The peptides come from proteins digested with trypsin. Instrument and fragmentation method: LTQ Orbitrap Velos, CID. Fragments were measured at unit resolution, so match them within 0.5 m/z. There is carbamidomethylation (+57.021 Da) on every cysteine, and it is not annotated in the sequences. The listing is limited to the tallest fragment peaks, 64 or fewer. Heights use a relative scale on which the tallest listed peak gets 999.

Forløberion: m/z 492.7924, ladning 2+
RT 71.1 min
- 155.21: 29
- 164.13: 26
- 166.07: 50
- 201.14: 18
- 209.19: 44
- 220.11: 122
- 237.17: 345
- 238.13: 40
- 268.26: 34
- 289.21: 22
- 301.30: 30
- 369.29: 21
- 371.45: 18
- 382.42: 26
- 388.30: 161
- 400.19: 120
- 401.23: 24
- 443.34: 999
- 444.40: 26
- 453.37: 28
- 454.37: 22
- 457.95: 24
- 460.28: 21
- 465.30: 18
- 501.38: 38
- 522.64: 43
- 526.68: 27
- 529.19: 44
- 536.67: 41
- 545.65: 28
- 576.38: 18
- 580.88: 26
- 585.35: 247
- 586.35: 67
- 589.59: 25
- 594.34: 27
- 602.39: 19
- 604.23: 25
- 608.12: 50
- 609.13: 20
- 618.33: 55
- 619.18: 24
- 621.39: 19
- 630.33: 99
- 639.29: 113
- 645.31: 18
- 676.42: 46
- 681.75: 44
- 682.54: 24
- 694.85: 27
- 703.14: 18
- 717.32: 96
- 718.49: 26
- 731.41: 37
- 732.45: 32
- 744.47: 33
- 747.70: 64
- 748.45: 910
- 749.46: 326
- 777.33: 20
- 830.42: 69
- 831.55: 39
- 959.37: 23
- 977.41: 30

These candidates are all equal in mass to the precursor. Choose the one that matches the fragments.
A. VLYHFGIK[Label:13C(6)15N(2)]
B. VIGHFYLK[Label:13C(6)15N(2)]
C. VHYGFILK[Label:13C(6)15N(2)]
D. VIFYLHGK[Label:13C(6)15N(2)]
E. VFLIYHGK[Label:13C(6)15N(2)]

VHYGFILK[Label:13C(6)15N(2)], option C. Matching the b and y ions to the spectrum gives 6 for A, 6 for B, 10 for C, 3 for D and 4 for E.

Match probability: 99%
Identified fragments: 155.21 = y1, 209.19 = a2, 220.11 = b2-NH3 or b4-H2O²⁺, 237.17 = b2, 268.26 = y2, 400.19 = b3, 401.23 = b3 iso1, 443.34 = y7²⁺, 585.35 = y5, 604.23 = b5, 717.32 = b6, 718.49 = b6 iso1, 731.41 = y6-NH3, 748.45 = y6, 749.46 = y6 iso1, 830.42 = b7, 831.55 = b7 iso1